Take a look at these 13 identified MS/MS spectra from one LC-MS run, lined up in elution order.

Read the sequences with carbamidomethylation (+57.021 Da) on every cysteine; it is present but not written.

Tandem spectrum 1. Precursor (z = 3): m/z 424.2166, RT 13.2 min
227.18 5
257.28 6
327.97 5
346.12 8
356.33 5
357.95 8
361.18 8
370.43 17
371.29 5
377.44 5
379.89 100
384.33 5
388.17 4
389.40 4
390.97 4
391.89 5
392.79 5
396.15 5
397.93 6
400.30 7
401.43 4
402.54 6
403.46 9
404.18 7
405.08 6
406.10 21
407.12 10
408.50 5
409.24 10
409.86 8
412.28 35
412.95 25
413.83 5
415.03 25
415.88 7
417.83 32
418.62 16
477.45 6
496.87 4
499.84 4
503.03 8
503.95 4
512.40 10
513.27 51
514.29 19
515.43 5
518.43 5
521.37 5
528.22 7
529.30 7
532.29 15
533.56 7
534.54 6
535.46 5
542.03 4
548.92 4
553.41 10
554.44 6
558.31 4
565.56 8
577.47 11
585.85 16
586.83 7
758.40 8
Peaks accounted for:
- y4, 346.12
- y6, 532.29
- y8, 758.40
- y8^2, 379.89
- b4, 384.33
- b5, 513.27
- b7^2, 370.43
- b5 13C, 514.29
Likeliest peptide: KASPEPEGEAAGK - very likely
Precursor error: +6.2 ppm | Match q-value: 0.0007 | Residues the ladder does not order: K1-P4, P6-E7, G8-E9, A10-K13

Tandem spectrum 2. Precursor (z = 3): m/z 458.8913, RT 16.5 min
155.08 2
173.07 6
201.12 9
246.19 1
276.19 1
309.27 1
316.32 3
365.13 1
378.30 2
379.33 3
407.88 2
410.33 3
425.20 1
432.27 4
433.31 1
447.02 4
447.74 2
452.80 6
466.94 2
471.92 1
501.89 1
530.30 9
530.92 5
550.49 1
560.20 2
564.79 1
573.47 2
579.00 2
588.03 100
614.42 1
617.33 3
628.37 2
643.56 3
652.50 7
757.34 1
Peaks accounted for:
- y10^2, 530.30
- y11^2, 588.03
- y12^2, 652.50
- b2, 201.12
- b3, 316.32
- y12-H2O^2, 643.56
- a2, 173.07
Likeliest peptide: AEDGAGLEAREEK - near certain
Precursor error: +7.1 ppm | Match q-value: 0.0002 | Residues the ladder does not order: G4-K13

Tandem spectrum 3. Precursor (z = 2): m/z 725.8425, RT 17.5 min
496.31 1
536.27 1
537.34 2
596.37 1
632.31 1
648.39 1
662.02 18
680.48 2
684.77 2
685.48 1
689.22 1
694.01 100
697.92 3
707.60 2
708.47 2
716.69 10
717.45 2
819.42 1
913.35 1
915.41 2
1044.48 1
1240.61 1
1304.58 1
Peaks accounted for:
- y4, 536.27
- b6, 632.31
- b9, 915.41
- b10, 1044.48
- b12, 1304.58
- prec-H2O^2, 716.69
Likeliest peptide: M[+15.9949]REAGAGPEEM[+15.9949]LK - very likely
Precursor error: +7.7 ppm | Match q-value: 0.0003 | Residues the ladder does not order: M1-A6, G7-E9, M11-L12

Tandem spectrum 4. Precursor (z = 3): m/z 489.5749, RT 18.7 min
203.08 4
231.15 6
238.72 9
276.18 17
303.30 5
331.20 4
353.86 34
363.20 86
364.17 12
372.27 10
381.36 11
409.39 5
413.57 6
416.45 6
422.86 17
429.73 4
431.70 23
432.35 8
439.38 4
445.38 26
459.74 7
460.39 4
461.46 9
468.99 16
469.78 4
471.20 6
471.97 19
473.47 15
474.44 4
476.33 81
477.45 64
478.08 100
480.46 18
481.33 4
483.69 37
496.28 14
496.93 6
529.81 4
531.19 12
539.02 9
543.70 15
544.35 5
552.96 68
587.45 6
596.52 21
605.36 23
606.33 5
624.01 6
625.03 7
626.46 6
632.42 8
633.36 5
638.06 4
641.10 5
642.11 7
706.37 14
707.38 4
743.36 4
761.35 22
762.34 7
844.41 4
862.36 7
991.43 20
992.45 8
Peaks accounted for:
- y2, 276.18
- y3, 363.20
- y4, 476.33
- y4^2, 238.72
- y5, 605.36
- y6, 706.37
- y6^2, 353.86
- y8^2, 468.99
- b2, 203.08
- b3, 331.20
- b5, 531.19
- b6, 632.42
- b7, 761.35
- b7^2, 381.36
- b8, 862.36
- b8^2, 431.70
- b9, 991.43
- b9^2, 496.28
- b10^2, 552.96
- b11^2, 596.52
- b7-H2O, 743.36
- b7-H2O^2, 372.27
- b8-H2O, 844.41
- b8-H2O^2, 422.86
- b10-H2O^2, 543.70
- prec-H2O^3, 483.69
- y3 13C, 364.17
- y5 13C, 606.33
- y6 13C, 707.38
- b7 13C, 762.34
- b9 13C, 992.45
Likeliest peptide: DSKAETETEISTR - near certain
Precursor error: +9.0 ppm | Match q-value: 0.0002 | Residues the ladder does not order: D1-S2, A4-E5, T12-R13

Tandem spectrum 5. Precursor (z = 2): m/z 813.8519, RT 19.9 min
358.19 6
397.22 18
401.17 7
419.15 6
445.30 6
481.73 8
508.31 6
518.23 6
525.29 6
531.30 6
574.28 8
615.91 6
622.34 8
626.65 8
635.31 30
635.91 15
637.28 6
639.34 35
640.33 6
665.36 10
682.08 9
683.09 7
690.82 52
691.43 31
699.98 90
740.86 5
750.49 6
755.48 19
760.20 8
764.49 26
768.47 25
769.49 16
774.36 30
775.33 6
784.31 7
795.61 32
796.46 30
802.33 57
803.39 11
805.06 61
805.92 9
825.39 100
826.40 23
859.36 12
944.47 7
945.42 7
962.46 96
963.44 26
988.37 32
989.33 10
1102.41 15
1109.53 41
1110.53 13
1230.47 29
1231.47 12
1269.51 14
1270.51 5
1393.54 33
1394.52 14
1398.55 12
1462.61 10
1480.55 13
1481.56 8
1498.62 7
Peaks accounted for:
- y3, 397.22
- y4, 525.29
- y5, 639.34
- y6, 768.47
- y7, 825.39
- y8, 962.46
- y8^2, 481.73
- y9, 1109.53
- y10, 1269.51
- y10^2, 635.31
- y11, 1398.55
- y11^2, 699.98
- y12^2, 764.49
- b3, 358.19
- b4, 518.23
- b5, 665.36
- b6, 802.33
- b7, 859.36
- b8, 988.37
- b9, 1102.41
- b10, 1230.47
- b10^2, 615.91
- b11, 1393.54
- b12, 1480.55
- b12^2, 740.86
- y4-NH3, 508.31
- y5-NH3, 622.34
- y6-H2O, 750.49
- y8-H2O, 944.47
- y12-H2O^2, 755.48
- b6-H2O, 784.31
- b12-H2O, 1462.61
- a5, 637.28
- prec-H2O^2, 805.06
- y5 13C, 640.33
- y6 13C, 769.49
- b6 13C, 803.39
- y7 13C, 826.40
- y8 13C, 963.44
- b8 13C, 989.33
- y9 13C, 1110.53
- b10 13C, 1231.47
- y10 13C, 1270.51
- b11 13C, 1394.52
- b12 13C, 1481.56
Likeliest peptide: VEECFHGENQYSK - near certain
Precursor error: +6.9 ppm | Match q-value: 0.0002 | Residues the ladder does not order: none

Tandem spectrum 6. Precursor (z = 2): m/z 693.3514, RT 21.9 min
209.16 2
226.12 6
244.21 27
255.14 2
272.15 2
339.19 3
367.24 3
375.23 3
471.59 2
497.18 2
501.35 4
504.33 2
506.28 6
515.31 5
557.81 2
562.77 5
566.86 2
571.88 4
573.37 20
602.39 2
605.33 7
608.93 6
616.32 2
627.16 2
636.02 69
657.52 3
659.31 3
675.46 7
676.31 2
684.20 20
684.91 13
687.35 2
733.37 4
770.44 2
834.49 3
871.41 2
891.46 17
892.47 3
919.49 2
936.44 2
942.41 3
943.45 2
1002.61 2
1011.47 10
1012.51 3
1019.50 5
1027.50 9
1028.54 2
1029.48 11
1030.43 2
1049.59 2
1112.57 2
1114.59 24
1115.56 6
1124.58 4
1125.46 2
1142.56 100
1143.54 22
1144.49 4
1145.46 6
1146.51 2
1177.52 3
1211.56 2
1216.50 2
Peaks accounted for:
- y5, 515.31
- y6, 602.39
- y11, 1114.59
- y11^2, 557.81
- y12^2, 636.02
- b2, 272.15
- b5, 616.32
- b6, 687.35
- b8, 871.41
- b9, 942.41
- b10, 1029.48
- b11, 1142.56
- y2-H2O, 226.12
- y3-H2O, 339.19
- b2-NH3, 255.14
- b10-H2O, 1011.47
- b11-H2O, 1124.58
- a6, 659.31
- y2 or a2, 244.21
- prec-H2O^2, 684.20
- b9 13C, 943.45
- b10 13C, 1030.43
- y11 13C, 1115.56
- b11 13C, 1143.54
Likeliest peptide: DRPSCAPSASIPK - near certain
Precursor error: +8.2 ppm | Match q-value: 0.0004 | Residues the ladder does not order: P3-C5, P12-K13

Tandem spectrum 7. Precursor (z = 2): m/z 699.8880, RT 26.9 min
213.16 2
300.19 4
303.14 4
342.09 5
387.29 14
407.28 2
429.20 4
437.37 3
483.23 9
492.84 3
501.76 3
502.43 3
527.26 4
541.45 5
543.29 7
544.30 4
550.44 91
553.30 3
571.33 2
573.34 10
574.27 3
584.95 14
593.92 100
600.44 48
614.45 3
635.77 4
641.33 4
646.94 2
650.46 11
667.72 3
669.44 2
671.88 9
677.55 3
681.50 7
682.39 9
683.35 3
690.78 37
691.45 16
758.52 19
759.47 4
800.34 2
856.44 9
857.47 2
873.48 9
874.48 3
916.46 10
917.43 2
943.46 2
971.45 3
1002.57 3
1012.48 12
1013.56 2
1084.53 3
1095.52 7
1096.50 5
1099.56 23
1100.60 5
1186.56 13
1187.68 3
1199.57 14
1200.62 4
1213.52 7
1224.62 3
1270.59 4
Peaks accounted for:
- y3, 387.29
- y4, 502.43
- y5, 573.34
- y7, 758.52
- y8, 873.48
- y8^2, 437.37
- y9, 1002.57
- y9^2, 501.76
- y10, 1099.56
- y10^2, 550.44
- y11, 1186.56
- y11^2, 593.92
- y12^2, 650.46
- b2, 213.16
- b3, 300.19
- b6, 641.33
- b10, 1012.48
- b12, 1224.62
- y8-NH3, 856.44
- y11-H2O^2, 584.95
- prec-H2O^2, 690.78
- y5 13C, 574.27
- y7 13C, 759.47
- y8-NH3 13C, 857.47
- y8 13C, 874.48
- b10 13C, 1013.56
- y10 13C, 1100.60
- y11 13C, 1187.68
Likeliest peptide: VLSPEDGKADIVR - near certain
Precursor error: +7.1 ppm | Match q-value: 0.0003 | Residues the ladder does not order: G7-K8, I11-V12

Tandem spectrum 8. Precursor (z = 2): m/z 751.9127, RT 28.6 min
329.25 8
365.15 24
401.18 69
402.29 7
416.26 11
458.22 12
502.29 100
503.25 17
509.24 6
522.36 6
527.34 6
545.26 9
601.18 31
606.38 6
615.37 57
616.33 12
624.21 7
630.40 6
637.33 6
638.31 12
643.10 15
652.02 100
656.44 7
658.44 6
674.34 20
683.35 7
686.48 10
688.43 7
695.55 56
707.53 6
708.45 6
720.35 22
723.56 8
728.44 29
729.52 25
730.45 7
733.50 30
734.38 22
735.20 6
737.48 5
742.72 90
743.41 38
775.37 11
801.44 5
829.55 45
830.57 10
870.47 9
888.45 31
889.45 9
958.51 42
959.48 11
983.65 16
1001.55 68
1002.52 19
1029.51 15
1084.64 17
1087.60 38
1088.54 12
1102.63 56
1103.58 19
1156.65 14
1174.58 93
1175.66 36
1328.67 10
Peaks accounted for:
- y3, 401.18
- y4, 502.29
- y5, 615.37
- y6, 728.44
- y7, 829.55
- y8, 958.51
- y9, 1087.60
- y10, 1174.58
- y11^2, 652.02
- y12^2, 695.55
- b3, 329.25
- b4, 416.26
- b5, 545.26
- b6, 674.34
- b7, 775.37
- b8, 888.45
- b9, 1001.55
- b10, 1102.63
- b12, 1328.67
- y10-H2O, 1156.65
- y12-H2O^2, 686.48
- b5-H2O, 527.34
- b8-H2O, 870.47
- b9-H2O, 983.65
- b10-H2O, 1084.64
- prec-H2O^2, 742.72
- y3 13C, 402.29
- y4 13C, 503.25
- y5 13C, 616.33
- y7 13C, 830.57
- b8 13C, 889.45
- y8 13C, 959.48
- b9 13C, 1002.52
- y9 13C, 1088.54
- b10 13C, 1103.58
- y10 13C, 1175.66
Likeliest peptide: ISKSEETLLTPER - near certain
Precursor error: +8.0 ppm | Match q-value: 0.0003 | Residues the ladder does not order: P11-E12

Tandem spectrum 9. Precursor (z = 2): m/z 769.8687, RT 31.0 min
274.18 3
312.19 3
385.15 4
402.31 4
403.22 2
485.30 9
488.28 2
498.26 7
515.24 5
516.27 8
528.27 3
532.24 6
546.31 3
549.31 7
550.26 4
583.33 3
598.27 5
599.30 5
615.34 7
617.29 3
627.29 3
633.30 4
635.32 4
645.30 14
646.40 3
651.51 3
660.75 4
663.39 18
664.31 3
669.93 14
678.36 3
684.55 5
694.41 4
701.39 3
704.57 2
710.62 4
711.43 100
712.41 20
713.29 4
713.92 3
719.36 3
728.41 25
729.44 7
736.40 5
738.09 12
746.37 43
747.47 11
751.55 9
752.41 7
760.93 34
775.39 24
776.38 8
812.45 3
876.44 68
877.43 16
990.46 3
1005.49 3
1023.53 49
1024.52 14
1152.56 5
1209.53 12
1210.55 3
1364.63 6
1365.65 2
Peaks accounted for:
- y2, 274.18
- y3, 402.31
- y4, 549.31
- y5, 678.36
- y6, 775.39
- y7, 876.44
- y8, 1023.53
- y9, 1152.56
- y10, 1209.53
- y11^2, 669.93
- b5, 516.27
- b6, 663.39
- b9, 990.46
- b12, 1364.63
- y3-NH3, 385.15
- y4-NH3, 532.24
- y8-H2O, 1005.49
- b3-H2O, 312.19
- b5-H2O, 498.26
- b6-H2O, 645.30
- b7-H2O, 746.37
- a5, 488.28
- a6, 635.32
- a7, 736.40
- prec-H2O^2, 760.93
- b6-H2O 13C, 646.40
- b6 13C, 664.31
- b7-H2O 13C, 747.47
- y6 13C, 776.38
- y7 13C, 877.43
- y8 13C, 1024.52
- y10 13C, 1210.55
- b12 13C, 1365.65
Likeliest peptide: LSEGEFTPEM[+15.9949]QVR - near certain
Precursor error: +9.5 ppm | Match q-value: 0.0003 | Residues the ladder does not order: L1-S2

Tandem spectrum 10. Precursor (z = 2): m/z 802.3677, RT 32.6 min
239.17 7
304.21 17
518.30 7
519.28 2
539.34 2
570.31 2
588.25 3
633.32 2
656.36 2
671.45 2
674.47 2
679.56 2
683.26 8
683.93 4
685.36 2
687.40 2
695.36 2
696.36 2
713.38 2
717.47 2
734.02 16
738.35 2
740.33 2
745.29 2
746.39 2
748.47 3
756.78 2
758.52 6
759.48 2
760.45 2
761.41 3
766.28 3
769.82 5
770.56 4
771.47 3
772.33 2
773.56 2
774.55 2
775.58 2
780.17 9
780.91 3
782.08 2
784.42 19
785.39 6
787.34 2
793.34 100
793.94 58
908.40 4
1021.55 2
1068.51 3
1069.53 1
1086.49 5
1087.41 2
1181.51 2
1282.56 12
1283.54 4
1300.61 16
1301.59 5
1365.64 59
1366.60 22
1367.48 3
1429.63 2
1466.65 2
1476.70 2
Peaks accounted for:
- y2, 304.21
- y4, 518.30
- y5, 633.32
- y6, 761.41
- y7, 908.40
- y11, 1365.64
- y11^2, 683.26
- y12, 1466.65
- y12^2, 734.02
- b2, 239.17
- b6, 696.36
- b9, 1086.49
- b11, 1300.61
- b12, 1429.63
- b9-H2O, 1068.51
- b11-H2O, 1282.56
- prec-H2O^2, 793.34
- y4 13C, 519.28
- b9 13C, 1087.41
- b11 13C, 1301.59
- y11 13C, 1366.60
Likeliest peptide: HTPSCLFQDVDER - near certain
Precursor error: +7.0 ppm | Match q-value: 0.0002 | Residues the ladder does not order: P3-L6, V10-D11

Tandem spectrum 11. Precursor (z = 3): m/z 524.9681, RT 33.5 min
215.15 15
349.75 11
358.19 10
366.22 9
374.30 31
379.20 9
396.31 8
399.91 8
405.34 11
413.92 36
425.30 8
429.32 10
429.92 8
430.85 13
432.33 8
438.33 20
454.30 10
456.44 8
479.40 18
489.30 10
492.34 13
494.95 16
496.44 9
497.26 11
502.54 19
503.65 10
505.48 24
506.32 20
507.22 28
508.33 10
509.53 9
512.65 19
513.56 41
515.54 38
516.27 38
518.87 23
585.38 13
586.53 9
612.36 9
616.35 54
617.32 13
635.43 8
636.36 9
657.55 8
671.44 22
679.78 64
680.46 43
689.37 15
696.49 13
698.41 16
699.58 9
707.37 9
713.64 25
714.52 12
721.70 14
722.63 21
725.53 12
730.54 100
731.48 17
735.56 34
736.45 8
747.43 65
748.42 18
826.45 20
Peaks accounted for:
- y3, 374.30
- y5, 616.35
- y6, 747.43
- y8^2, 494.95
- y11^2, 679.78
- y12^2, 730.54
- b2, 215.15
- b4, 456.44
- b5, 585.38
- b6, 698.41
- b6^2, 349.75
- b7, 826.45
- b7^2, 413.92
- b8^2, 479.40
- b11^2, 657.55
- y7^2 or b4-H2O, 438.33
- y5 13C, 617.32
- b6 13C, 699.58
- y6 13C, 748.42
Likeliest peptide: ITKLELQMNQNIK - near certain
Precursor error: +7.6 ppm | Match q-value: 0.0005 | Residues the ladder does not order: K3-L4, N9-Q10, I12-K13

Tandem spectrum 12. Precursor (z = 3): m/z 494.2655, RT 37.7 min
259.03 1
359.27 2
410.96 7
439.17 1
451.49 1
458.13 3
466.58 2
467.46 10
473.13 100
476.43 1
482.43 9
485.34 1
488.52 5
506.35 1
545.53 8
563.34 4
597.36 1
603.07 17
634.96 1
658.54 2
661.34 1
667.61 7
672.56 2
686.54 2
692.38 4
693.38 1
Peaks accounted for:
- y5, 563.34
- y6, 692.38
- y7^2, 410.96
- y8^2, 467.46
- y10^2, 545.53
- y11^2, 603.07
- y12^2, 667.61
- b6, 661.34
- y12-H2O^2, 658.54
- y6 13C, 693.38
Likeliest peptide: M[+15.9949]EDGVLKEGFLVK - near certain
Precursor error: +7.0 ppm | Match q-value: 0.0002 | Residues the ladder does not order: G4-V5, G9-K13

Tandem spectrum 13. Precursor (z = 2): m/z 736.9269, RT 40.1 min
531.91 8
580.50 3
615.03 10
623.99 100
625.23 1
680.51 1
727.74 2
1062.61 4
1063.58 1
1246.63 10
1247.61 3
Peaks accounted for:
- y9, 1062.61
- y9^2, 531.91
- y11, 1246.63
- y11^2, 623.99
- y11-H2O^2, 615.03
- prec-H2O^2, 727.74
- y9 13C, 1063.58
- y11 13C, 1247.61
Likeliest peptide: IIPSPDDSKFLLK - very likely
Precursor error: +7.2 ppm | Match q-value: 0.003 | Residues the ladder does not order: P3-S4, P5-K13

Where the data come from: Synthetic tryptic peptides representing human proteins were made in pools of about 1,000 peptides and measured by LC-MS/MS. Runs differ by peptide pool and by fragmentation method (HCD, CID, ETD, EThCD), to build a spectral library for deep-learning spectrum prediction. Sample conditions: run type: standard; material: synthetic tryptic peptide pool. Acquisition: CID on Orbitrap Fusion ETD. MS2 resolution: low (0.5 m/z tolerance). No biological sample was used; the peptides were synthesised.